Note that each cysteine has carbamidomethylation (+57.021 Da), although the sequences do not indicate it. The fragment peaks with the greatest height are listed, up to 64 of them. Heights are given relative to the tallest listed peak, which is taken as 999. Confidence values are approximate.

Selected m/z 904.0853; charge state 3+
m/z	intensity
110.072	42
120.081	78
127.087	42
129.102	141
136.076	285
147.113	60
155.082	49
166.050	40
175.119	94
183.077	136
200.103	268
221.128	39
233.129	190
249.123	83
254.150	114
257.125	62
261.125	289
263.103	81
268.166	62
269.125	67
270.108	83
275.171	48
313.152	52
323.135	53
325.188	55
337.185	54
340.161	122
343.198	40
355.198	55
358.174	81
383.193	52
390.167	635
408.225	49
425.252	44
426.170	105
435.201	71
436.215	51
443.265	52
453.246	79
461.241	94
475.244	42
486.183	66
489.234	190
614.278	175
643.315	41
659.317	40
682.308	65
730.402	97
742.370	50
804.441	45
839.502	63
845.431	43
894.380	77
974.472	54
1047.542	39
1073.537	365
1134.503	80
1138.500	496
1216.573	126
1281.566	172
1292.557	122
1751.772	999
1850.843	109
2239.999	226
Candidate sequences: {"AQGTLPYEVPGDSEKPFGCELCGAK": "90%"}
Modifications: only the fixed ones
Elemental formula: C117H180N30O40S2
Theoretical neutral mass: 2709.2415 Da
Precursor error: -2.7 ppm
Bonds covered: 11 of 24
Precursor neutral mass: 2709.234 Da
Residues the ladder does not order: A1-Q2, P6-E8, P10-K15, P16-F17, G18-L21, G23-A24
Identified fragments:
110.072	42	unassigned
120.081	78	immonium F
127.087	42	int. PG-CO
129.102	141	y1-H2O
136.076	285	immonium Y
147.113	60	y1
155.082	49	int. PG
166.050	40	unassigned
175.119	94	unassigned
183.077	136	b2-NH3
200.103	268	b2
221.128	39	unassigned
233.129	190	int. PY-CO
249.123	83	unassigned
254.150	114	int. VPG
257.125	62	b3
261.125	289	int. PY
263.103	81	unassigned
268.166	62	unassigned
269.125	67	unassigned
270.108	83	int. PGD
275.171	48	y3
313.152	52	unassigned
323.135	53	unassigned
325.188	55	unassigned
337.185	54	int. EKP-H2O
340.161	122	b4-H2O
343.198	40	unassigned
355.198	55	int. EKP
358.174	81	b4
383.193	52	int. EVPG
390.167	635	int. PYE
408.225	49	unassigned
425.252	44	unassigned
426.170	105	unassigned
435.201	71	y4
436.215	51	unassigned
443.265	52	unassigned
453.246	79	b5-H2O
461.241	94	unassigned
475.244	42	unassigned
486.183	66	int. PGDSE
489.234	190	int. PYEV
614.278	175	int. PGDSEK
643.315	41	unassigned
659.317	40	y6-H2O
682.308	65	unassigned
730.402	97	unassigned
742.370	50	unassigned
804.441	45	unassigned
839.502	63	unassigned
845.431	43	unassigned
894.380	77	y8
974.472	54	unassigned
1047.542	39	unassigned
1073.537	365	unassigned
1134.503	80	unassigned
1138.500	496	y10
1216.573	126	unassigned
1281.566	172	unassigned
1292.557	122	unassigned
1751.772	999	y16
1850.843	109	y17
2239.999	226	y20

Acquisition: Organisms in this study: Spodoptera frugiperda and Trichoplusia ni. Recorded for this sample: strain: Sf21; material: cells; extract: tryptic peptides, high pH reversed-phase prefractionated; method: MaxQuant Andromeda peak list, HCD FTMS. Protein digestion was performed with trypsin. Fragment peaks have been charge-reduced to 1+ wherever their charge could be determined.